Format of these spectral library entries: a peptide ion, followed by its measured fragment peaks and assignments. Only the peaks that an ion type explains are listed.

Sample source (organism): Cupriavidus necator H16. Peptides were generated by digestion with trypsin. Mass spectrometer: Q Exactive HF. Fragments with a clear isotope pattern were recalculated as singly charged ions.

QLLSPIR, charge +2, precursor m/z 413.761
175.120	967	y1
214.156	450	a2
224.139	461	b2-H2O
288.203	213	y2
368.228	339	y3-NH3
385.257	601	y3
472.288	744	y4
585.367	999	y5
Match probability: 0.99

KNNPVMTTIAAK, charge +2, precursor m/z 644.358
101.108	109	a1
115.087	39	int. AA-CO
129.102	999	y1-H2O
130.086	218	y1-NH3
143.082	35	int. AA
147.113	289	y1
169.134	92	int. PV-CO
197.127	53	int. PV
200.139	40	y2-H2O
218.151	173	y2
226.118	97	b2-NH3
229.093	62	int. NN
243.145	93	b2
289.187	156	y3
339.179	54	b3-H2O
340.164	109	b3-NH3
357.189	60	b3
402.270	59	y4
429.218	40	int. PVMT
503.316	47	y5
553.306	33	b5
604.366	54	y6
735.407	102	y7
886.435	35	b8
931.523	120	y9
1159.631	79	y11
Match probability: 0.99

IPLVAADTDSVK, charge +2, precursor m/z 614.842
129.102	148	y1-H2O
130.087	152	y1-NH3
147.113	162	y1
183.149	927	a2
199.073	38	int. DT-H2O
211.144	999	b2
217.081	64	int. DT
310.212	234	int. PLV
324.227	133	b3
333.214	88	y3
381.251	55	int. PLVA
549.288	91	y5
664.305	47	y6
735.350	145	y7
806.388	397	y8
905.456	379	y9
1018.542	216	y10
1115.593	73	y11
Match probability: 0.99

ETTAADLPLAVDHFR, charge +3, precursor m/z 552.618
102.055	239	a1
110.072	208	imm(H)
120.081	368	imm(F)
175.119	360	y1
203.102	278	a2
213.087	234	b2-H2O
258.110	470	int. AAD
282.178	330	int. PLA
314.134	222	b3-H2O
459.245	583	y3
574.270	299	y4
673.336	159	y5
744.378	813	y6
857.460	177	y7
954.515	999	y8
Match probability: 0.99

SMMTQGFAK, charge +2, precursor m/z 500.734
101.072	170	imm(Q)
104.053	466	imm(M)
120.081	229	imm(F)
129.102	272	y1-H2O
130.086	103	y1-NH3
147.112	173	y1
191.085	999	a2
218.151	201	y2
219.080	308	b2
422.239	178	y4
651.342	126	y6
782.382	225	y7
Match probability: 0.99

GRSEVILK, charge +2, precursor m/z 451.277
129.102	849	y1-H2O
130.086	871	y1-NH3
147.113	999	y1
197.103	62	b2-NH3
214.131	35	b2
242.186	68	y2-H2O
260.197	269	y2
430.205	211	b4
501.276	56	a5
529.273	624	b5
614.361	255	a6
642.357	766	b6
727.445	183	a7
755.441	265	b7
Match probability: 0.99